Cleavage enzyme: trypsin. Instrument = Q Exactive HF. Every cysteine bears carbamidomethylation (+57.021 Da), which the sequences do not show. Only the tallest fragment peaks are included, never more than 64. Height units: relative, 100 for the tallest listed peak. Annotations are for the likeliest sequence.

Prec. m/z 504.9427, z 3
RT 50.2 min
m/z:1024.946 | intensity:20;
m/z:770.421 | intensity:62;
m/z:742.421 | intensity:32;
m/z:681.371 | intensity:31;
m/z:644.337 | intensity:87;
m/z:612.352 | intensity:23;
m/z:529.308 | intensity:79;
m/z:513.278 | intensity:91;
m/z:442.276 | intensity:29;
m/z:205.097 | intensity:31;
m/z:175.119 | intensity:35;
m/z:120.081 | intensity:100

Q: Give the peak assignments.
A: 175.119 y1 +R, 442.276 y4 +PIG, 529.308 y5 +S, 644.337 y6 +D, 513.278 b5, 612.352 b6 +V, 770.421 b8 +SA, 681.371 b7-H2O, 742.421 a8

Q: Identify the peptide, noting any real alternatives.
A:
* RIAGDVSAVDSPIGR (prob. 0.99)

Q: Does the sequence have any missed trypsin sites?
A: n = 1; after R1.

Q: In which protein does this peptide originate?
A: Phosphoenolpyruvate carboxykinase [GTP] (pckG, A0AAJ5SK89, Microbacterium maritypicum), residues 540 to 554; number of other genes with the same peptide: 1.